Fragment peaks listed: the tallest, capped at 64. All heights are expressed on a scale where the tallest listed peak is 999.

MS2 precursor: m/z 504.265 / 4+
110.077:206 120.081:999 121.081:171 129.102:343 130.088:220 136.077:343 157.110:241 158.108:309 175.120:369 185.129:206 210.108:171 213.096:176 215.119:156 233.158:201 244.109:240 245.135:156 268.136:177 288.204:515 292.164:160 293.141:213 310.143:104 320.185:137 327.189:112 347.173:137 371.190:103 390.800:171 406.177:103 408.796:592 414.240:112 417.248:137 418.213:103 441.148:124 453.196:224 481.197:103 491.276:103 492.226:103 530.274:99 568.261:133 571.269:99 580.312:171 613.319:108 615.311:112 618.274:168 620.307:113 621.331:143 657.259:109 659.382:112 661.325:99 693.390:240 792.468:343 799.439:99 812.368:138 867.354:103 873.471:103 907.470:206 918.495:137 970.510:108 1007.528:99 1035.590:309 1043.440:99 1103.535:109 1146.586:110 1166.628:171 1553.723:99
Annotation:
120.081	Imm-F
288.204	y2+
175.120	y1+
136.077	Imm-Y
792.468	y6+
1035.590	y8+
157.110	y1-H2O+
693.390	y5+
580.312	y4+
1166.628	y9+
417.248	y3+
661.325	b11++
1007.528	p++
Leading candidate: IFDQSEKMKDVLYEIR
Probability: 99%
Molecular formula: C90H144N22O28S
Monoisotopic mass: 2013.0241 Da
Share of listed intensity explained: 34%
Backbone bonds with an ion: 8 of 15
Taxon: Corynebacterium glutamicum
Order not shown by the fragments: I1-K7, K9-D10

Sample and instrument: organism=Corynebacterium glutamicum ATCC 13032. Recorded for this sample: strain: ATCC 13032; genotype: wild type; material: cells; medium: glucose minimal medium; time: late exponential phase; treatment: regular iron; dose: 36 µM iron. Proteins were digested with trypsin. Data were collected on TripleTOF 6600.